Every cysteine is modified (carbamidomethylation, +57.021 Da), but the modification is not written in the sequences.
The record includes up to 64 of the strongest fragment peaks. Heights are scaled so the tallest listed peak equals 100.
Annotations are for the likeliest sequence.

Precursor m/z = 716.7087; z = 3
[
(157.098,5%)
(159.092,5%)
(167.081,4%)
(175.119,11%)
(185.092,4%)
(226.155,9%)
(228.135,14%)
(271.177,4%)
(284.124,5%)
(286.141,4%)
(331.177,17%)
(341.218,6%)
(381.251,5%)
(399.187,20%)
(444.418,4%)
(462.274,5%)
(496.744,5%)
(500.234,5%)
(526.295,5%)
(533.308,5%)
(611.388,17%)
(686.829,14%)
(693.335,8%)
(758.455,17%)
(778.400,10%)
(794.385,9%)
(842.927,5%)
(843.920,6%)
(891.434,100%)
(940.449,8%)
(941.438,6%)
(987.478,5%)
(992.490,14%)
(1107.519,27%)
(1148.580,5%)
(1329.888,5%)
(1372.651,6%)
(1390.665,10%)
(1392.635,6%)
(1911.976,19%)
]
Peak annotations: 175.119 y1, 462.274 y4, 533.308 y5, 693.335 y6, 794.385 y7, 891.434 y8, 992.490 y9, 496.744 y9(2+), 1107.519 y10, 1390.665 y13, 271.177 b2, 611.388 b5, 758.455 b6, 843.920 b15(2+), 1372.651 y13-H2O, 686.829 y13-H2O(2+), 157.098 int PS-CO, 167.081 int PS-H2O, 185.092 int PS, 228.135 int LN, 341.218 int LNI, 399.187 int PSVD, 500.234 int PSVDT
Candidates, best first:
- K[Carbamyl]VLNIFPSVDTPTCATSVR 0.80
- [Carbamyl]-KVLNIFPSVDTPTCATSVR 0.10
Localization is not certain.
Protein match: Thiol peroxidase (tpx, P57668) | Position in protein: 47-65 | Protein's organism: Pseudomonas aeruginosa

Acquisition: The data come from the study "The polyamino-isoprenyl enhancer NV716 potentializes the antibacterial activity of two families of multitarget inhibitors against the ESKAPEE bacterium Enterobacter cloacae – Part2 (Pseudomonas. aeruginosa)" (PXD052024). This one is from Pseudomonas aeruginosa BWHPSA046. Sample details: strain: PAO1; material: total cell lysate; extract: streptavidin enrichment of desthiobiotin-clicked proteins. Proteolysis was carried out with trypsin. The mass spectrometer used for acquisition was Q Exactive Plus. Fragments with a clear isotope pattern were recalculated as singly charged ions.